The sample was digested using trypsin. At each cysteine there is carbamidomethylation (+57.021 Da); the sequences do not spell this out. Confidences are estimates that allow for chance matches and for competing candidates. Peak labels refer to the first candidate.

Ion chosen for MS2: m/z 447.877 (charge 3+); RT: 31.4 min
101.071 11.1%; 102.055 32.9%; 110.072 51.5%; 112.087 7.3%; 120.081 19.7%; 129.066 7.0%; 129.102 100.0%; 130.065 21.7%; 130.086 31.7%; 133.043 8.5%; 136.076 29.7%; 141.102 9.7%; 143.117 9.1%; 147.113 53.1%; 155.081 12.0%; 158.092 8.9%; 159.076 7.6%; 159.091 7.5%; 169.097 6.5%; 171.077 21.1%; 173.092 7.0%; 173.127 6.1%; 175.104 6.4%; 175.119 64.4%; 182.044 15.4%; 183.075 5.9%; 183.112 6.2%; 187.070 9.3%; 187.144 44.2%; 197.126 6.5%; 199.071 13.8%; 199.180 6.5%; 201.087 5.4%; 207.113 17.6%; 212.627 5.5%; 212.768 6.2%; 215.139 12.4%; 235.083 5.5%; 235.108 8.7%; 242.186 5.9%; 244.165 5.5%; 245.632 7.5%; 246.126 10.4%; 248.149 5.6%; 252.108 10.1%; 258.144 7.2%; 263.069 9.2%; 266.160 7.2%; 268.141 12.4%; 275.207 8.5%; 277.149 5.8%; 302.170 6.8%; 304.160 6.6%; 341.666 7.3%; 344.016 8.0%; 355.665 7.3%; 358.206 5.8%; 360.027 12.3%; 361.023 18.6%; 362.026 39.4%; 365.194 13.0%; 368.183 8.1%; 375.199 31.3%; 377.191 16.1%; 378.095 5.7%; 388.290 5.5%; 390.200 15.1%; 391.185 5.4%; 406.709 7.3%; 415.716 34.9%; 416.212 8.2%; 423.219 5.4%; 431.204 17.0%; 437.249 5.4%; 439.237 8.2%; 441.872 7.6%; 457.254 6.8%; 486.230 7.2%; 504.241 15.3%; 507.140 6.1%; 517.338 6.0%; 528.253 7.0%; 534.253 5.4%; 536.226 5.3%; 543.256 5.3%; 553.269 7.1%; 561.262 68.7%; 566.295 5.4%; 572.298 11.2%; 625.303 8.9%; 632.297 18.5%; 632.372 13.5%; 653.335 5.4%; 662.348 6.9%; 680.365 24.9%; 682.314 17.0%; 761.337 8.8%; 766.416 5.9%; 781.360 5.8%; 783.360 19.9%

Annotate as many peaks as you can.
102.055	imm E
110.072	imm H
112.087	imm R-NH3
158.092	y1-NH3
159.091	imm W
175.119	y1
248.149	b2-H2O
266.160	b2
304.160	y2
355.665	b5^2
375.199	y3
391.185	b6^2
441.872	parent-H2O^3
486.230	y4-H2O
504.241	y4
543.256	y5-H2O
561.262	y5
632.297	y6
761.337	y7
781.360	b6

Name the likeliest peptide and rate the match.
HKWEQ(deam)AGEAER
Conf.: high
Close rivals: n/a

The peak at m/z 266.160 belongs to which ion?
m/z 266.160, ion b2, the first 2 residues (HK), charge 1+.

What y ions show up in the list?
y1, y2, y3, y4, y5, y6 and y7.

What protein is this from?
H-2 class I histocompatibility antigen, K-B alpha chain (H2-K1, P01901), residues 166 to 176; the same sequence is also encoded elsewhere (other genes: 2).

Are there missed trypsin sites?
Cleavage was missed after K2, for a total of 1.